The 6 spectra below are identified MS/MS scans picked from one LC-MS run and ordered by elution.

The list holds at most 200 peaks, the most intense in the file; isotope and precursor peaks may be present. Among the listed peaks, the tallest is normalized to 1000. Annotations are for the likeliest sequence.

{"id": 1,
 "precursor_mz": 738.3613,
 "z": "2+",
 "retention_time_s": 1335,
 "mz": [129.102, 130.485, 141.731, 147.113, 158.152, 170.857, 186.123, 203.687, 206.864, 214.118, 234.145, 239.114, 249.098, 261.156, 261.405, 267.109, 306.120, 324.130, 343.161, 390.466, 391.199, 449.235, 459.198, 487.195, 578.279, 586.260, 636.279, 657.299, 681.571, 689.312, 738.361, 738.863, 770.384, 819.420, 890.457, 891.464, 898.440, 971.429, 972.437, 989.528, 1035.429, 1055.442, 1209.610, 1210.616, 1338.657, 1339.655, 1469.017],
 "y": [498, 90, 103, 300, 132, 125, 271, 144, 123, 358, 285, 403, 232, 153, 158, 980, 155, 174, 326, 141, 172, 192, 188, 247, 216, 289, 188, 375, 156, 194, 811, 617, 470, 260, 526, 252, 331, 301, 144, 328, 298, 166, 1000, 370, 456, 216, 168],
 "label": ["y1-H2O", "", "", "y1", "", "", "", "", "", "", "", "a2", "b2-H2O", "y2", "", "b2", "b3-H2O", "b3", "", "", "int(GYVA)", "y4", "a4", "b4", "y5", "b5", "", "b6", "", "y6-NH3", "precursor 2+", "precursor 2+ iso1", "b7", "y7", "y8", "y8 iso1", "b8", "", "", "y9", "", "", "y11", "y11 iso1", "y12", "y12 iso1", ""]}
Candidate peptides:
1. HEGYVALQESTNK, probability 99%

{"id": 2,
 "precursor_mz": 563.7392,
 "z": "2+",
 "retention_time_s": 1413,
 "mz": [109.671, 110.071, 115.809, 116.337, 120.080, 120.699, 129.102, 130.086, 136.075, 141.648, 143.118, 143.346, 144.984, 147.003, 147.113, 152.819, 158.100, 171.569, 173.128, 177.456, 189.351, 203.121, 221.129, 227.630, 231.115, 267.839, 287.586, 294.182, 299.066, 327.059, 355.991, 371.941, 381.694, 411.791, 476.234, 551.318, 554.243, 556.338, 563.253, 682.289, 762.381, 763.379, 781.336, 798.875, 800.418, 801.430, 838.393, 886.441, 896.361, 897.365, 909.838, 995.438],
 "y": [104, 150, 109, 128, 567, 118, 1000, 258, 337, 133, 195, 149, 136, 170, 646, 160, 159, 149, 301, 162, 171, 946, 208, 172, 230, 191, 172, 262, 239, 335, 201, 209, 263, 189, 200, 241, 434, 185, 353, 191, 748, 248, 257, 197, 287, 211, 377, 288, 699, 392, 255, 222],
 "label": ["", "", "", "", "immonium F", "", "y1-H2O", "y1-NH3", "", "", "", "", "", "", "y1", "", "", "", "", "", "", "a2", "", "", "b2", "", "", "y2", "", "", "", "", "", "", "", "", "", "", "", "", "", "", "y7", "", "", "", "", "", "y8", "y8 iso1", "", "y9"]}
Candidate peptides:
1. MVDEEGGDFK, probability 99%

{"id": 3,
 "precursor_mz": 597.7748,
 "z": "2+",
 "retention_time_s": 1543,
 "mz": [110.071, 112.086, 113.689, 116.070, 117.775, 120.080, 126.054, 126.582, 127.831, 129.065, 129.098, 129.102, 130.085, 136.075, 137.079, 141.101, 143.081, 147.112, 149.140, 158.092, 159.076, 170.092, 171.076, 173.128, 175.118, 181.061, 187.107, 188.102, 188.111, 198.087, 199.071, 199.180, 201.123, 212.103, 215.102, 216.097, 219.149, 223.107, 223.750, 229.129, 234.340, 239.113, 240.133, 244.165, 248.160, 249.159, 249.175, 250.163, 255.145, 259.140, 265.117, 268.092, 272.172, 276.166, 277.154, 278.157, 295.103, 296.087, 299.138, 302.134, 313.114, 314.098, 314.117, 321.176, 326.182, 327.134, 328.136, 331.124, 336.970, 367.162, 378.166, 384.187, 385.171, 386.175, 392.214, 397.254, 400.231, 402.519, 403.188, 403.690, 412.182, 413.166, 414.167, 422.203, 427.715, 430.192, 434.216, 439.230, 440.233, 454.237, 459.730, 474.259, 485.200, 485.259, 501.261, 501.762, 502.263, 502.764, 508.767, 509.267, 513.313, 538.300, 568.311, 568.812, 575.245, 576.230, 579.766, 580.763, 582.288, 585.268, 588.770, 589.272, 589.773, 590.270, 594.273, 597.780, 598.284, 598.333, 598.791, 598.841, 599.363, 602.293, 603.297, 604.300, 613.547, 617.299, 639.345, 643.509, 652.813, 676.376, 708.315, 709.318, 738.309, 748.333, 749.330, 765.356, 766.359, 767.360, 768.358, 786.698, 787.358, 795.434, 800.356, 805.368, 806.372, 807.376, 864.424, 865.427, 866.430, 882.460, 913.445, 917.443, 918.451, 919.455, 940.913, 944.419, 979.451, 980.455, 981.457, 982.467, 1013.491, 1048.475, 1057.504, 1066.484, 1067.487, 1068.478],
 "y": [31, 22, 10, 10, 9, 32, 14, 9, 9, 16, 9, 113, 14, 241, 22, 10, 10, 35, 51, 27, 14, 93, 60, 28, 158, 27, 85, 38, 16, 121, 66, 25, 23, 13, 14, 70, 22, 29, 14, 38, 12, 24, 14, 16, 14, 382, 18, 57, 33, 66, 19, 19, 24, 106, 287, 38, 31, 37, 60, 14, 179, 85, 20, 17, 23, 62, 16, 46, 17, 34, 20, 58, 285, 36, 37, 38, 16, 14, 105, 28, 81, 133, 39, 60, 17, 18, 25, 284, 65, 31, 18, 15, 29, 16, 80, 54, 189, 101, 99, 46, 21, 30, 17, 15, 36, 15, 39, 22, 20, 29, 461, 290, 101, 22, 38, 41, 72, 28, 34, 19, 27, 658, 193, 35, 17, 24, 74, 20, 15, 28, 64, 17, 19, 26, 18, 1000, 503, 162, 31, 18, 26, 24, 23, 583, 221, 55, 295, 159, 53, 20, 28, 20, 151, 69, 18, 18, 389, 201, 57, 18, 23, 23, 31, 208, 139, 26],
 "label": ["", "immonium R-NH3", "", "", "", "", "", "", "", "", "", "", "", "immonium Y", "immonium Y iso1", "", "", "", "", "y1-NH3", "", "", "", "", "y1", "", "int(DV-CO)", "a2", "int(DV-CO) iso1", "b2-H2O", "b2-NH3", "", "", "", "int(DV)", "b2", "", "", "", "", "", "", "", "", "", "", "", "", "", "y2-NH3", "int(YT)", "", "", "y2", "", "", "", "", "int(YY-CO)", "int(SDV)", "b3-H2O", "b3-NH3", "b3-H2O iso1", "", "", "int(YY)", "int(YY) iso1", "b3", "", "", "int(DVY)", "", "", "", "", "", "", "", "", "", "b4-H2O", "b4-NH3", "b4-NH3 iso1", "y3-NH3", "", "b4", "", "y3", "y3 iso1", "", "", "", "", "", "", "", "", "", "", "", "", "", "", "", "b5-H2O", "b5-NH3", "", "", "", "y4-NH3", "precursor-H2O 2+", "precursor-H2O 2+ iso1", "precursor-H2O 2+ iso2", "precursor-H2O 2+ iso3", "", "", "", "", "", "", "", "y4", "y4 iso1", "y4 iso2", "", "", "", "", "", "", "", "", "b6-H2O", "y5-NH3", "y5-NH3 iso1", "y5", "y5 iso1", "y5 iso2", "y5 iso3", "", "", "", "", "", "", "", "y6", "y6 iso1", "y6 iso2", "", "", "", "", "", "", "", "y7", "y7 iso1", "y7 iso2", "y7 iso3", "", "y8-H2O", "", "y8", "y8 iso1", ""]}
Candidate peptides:
1. QSDVYYYTR, probability 99%
Further peaks fit a co-eluting peptide: YIIPNSDASSK [z=2] - 147.112 = y1 | 277.154 = b2 | 321.176 = y3 | 392.214 = y4 | 594.273 = y6 | 708.315 = y7 | 805.368 = y8 | 918.451 = y9

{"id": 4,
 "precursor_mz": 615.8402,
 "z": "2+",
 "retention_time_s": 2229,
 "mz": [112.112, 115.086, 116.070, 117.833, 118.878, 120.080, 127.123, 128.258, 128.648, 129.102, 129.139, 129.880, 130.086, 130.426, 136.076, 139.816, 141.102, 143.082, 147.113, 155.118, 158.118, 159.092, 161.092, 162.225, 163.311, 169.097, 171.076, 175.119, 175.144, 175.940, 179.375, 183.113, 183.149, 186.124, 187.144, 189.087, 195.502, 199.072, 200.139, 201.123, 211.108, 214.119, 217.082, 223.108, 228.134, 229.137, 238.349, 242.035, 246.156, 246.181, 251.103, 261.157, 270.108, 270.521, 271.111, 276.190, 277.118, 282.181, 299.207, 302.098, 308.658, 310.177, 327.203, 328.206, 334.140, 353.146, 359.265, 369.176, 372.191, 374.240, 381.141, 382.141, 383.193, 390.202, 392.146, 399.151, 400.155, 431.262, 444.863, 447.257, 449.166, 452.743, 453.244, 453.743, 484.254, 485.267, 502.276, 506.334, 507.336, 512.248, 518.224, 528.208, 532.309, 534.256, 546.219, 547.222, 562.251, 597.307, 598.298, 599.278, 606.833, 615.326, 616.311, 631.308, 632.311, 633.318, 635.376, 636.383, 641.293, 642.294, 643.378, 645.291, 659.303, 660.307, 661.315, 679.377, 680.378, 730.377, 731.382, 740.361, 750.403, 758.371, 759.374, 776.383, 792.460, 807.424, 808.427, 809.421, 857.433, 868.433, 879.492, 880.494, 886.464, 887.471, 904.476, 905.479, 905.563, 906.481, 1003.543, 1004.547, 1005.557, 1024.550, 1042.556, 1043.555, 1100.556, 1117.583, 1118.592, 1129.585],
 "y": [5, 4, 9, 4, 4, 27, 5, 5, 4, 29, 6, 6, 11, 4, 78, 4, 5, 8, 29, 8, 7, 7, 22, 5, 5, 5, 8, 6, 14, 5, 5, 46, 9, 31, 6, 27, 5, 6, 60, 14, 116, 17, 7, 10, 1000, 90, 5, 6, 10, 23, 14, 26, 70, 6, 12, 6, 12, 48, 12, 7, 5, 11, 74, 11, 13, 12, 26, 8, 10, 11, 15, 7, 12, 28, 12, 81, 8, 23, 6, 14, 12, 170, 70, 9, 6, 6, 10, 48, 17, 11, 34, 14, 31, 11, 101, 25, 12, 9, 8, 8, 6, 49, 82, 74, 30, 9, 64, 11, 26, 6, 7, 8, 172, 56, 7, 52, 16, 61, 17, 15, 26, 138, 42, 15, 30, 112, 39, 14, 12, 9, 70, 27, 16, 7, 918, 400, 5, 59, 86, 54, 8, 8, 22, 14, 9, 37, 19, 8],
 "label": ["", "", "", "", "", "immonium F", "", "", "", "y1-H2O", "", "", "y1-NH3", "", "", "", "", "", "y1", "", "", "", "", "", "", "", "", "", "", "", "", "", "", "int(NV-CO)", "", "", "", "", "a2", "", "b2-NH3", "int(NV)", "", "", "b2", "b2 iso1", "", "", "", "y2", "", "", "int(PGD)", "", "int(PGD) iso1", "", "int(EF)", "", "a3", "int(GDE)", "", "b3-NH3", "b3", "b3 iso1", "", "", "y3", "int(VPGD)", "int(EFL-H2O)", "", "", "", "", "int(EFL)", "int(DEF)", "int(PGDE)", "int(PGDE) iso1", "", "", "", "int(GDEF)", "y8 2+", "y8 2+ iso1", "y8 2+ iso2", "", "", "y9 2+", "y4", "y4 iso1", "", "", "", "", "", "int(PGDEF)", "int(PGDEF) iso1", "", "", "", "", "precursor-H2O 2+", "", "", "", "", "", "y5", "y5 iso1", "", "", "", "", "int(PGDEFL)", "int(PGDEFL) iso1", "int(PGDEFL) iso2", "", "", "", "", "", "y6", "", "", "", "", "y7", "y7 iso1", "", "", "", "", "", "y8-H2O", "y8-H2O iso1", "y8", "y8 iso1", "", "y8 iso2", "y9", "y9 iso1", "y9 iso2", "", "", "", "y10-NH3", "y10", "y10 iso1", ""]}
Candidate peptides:
1. INVPGDEFLVK, probability 99%

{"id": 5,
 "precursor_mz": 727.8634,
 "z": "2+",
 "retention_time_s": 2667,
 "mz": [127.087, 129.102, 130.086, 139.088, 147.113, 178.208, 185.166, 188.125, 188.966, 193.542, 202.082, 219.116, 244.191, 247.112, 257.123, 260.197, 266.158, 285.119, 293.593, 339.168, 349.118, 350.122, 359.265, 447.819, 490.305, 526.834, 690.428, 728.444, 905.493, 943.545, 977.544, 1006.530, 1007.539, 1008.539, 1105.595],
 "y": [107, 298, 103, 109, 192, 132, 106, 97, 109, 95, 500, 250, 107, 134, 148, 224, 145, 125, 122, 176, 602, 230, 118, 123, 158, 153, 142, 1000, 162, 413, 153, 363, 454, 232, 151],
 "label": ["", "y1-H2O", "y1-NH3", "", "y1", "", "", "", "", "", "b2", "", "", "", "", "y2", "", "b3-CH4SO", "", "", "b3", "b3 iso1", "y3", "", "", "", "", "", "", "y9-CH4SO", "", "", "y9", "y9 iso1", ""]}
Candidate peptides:
1. SNM(+15.99)VTALTDM(+15.99)VIK, probability 99%

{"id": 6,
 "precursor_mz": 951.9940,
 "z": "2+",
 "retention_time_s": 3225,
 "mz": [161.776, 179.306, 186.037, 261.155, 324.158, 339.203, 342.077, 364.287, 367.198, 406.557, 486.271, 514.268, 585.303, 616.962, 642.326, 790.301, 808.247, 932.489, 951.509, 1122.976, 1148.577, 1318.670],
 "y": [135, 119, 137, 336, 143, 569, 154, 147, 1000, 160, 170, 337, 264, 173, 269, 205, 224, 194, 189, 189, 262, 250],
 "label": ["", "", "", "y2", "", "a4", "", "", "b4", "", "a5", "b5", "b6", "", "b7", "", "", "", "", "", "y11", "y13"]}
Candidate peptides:
1. (-17.03)-QAALFAGLSEEVAATTVNK, probability 90%

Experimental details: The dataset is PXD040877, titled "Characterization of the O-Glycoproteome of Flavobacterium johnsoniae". Taxon: Flavobacterium johnsoniae UW101. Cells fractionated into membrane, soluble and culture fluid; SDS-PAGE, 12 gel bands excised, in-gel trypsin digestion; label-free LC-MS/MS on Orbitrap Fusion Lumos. Enzymatic digestion was performed using trypsin. Data acquired on Orbitrap Fusion Lumos.